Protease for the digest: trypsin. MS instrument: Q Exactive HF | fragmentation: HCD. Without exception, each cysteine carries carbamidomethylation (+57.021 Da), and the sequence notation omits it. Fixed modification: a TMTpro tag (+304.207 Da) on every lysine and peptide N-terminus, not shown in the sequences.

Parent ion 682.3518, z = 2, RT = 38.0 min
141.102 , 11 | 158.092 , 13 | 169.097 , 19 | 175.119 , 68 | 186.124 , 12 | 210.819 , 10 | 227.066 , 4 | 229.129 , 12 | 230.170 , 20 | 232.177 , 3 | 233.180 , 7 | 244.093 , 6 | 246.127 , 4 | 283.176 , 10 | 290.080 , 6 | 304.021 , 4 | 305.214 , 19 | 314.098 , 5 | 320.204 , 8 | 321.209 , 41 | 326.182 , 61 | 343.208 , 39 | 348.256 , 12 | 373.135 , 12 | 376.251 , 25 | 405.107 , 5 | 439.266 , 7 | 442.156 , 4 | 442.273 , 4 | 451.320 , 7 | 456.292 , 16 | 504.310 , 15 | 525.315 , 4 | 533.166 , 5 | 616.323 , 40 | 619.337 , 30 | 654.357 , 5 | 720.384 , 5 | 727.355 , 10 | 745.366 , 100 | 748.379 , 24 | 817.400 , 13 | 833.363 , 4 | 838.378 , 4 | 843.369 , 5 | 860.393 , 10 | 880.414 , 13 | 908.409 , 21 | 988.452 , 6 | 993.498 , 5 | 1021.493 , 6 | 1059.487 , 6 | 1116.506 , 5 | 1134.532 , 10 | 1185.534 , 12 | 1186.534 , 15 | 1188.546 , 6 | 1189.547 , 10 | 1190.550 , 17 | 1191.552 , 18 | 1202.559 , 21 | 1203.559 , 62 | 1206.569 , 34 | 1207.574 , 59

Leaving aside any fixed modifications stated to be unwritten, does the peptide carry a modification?
No modification to report.

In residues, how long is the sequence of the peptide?
9 residues.

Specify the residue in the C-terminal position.
Arginine, i.e. R.

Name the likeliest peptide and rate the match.
AQDECLPAR [0.99]

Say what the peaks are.
y(6) at 745.366, y(1) at 175.119, y(3)-NH3 at 326.182, y(5) at 616.323, y(3) at 343.208, b(3) at 619.337, b(1) at 376.251, b(4) at 748.379, b(5) at 908.409, intact tag at 305.214, internal-PA at 169.097, y(4) at 456.292, b(2) at 504.310, a(5) at 880.414, y(1)-NH3 at 158.092, y(2)-NH3 at 229.129, a(1) at 348.256, internal-QDE at 373.135, internal-PA-CO at 141.102, y(6)-H2O at 727.355, y(7) at 860.393, y(4)-NH3 at 439.266, b(6) at 1021.493, internal-EC at 290.080, internal-QD at 244.093, y(8) at 988.452, internal-QDEC at 533.166, internal-DEC at 405.107, a(4) at 720.384, a(6) at 993.498, y(7)-NH3 at 843.369